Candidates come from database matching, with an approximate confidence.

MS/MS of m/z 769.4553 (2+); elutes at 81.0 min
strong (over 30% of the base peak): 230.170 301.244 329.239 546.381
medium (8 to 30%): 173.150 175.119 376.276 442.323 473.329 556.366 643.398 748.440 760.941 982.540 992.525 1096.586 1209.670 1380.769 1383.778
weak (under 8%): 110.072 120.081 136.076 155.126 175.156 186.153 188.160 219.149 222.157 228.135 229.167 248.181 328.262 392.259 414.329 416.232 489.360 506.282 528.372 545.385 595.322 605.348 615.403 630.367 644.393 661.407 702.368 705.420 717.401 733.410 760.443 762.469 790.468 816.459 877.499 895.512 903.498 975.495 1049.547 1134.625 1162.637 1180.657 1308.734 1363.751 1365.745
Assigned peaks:
376.276	y1+
489.360	y2+
546.381	y3+
661.407	y4+
748.440	y5+
895.512	y6+
982.540	y7+
1096.586	y8+
1209.670	y9+
329.239	b1+
442.323	b2+
556.366	b3+
643.398	b4+
790.468	b5+
877.499	b6+
992.525	b7+
1049.547	b8+
1162.637	b9+
975.495	b7-NH3+
301.244	a1+
414.329	a2+
528.372	a3+
615.403	a4+
762.469	a5+
760.443	precursor-H2O++
760.941	precursor-NH3++
228.135	int. LN
120.081	imm F
230.170	cleaved tag
First choice: [TMT6plex]-VLNSFSDGLK[TMT6plex]
Confidence in the match: 99%
Next best: none found
Error: +2.8 ppm
Bond coverage: 9 of 9
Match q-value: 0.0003
Order not shown by the fragments: none

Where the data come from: Sample: Felis catus. Recorded for this sample: material: serum. The digest was prepared with trypsin. Spectra were acquired on Q Exactive.